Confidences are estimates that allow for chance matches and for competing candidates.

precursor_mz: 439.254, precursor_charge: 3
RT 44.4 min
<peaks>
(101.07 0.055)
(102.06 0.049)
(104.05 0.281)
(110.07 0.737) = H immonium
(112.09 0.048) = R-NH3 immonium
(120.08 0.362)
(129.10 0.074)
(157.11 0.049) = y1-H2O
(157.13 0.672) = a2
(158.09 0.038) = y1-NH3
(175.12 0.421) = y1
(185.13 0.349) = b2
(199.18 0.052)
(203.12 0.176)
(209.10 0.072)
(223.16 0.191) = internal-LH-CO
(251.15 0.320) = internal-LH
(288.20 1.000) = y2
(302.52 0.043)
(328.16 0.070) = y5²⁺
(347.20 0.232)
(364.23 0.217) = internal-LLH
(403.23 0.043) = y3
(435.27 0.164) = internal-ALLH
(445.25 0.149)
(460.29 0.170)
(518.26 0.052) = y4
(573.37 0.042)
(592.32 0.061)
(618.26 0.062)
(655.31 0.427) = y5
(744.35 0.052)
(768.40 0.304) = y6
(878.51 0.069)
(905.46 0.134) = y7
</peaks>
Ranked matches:
1) IALLHIHDDLR | 0.99
Modified residues: none
Elemental formula: C59H98N18O16
Calculated mass: 1314.7408 Da
Intensity explained: 72%
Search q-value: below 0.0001
Protein: DNA polymerase I (polA, A0A4Y4B5C0)
Residues: 806-816
Likely co-fragmented peptide: MVAHTGFLITAR/3 at m/z 439.58, with 347.20 y3, 460.29 y4, 573.37 y5, 744.35 b7, 878.51 y8

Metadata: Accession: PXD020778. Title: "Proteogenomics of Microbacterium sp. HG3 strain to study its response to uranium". The origin of the sample is Microbacterium sp. Proteolytic enzyme: trypsin. Mass spectrometer used: Q Exactive HF.